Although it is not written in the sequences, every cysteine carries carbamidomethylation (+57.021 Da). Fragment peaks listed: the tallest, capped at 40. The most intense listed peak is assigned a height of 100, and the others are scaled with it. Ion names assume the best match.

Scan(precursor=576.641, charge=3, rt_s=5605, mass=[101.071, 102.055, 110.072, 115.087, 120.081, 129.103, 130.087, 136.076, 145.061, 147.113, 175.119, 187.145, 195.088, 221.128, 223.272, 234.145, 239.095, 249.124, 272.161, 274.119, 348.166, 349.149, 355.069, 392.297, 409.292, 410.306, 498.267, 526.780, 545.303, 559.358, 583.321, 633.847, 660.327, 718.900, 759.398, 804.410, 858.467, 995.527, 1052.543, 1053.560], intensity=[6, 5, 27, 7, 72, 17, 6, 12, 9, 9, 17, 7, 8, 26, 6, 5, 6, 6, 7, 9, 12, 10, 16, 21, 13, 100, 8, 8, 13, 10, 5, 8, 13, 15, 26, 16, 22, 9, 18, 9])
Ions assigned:
mz,ion
175.119,y1+
545.303,y4+
660.327,y5+
759.398,y6+
858.467,y7+
995.527,y8+
498.267,y8++
1052.543,y9+
526.780,y9++
583.321,y10++
633.847,y11++
718.900,y13++
145.061,b1+
349.149,b3+
274.119,b2-H2O+
195.088,internal GH
272.161,internal GLT
101.071,immonium Q
102.055,immonium E
110.072,immonium H
120.081,immonium F
Suggested sequence: [Carbamyl]-TFGLTLGHVVDEIQR (high, 99%)
Mods: carbamylation on the N-terminus | Explained intensity: 51% | Bond coverage: 12 of 14

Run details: Source organism: Homo sapiens. Conditions of this sample: material: liver tissue; method: LC-MS/MS, Q Exactive HF. The peptides result from digestion with trypsin. Method used for fragmentation: HCD.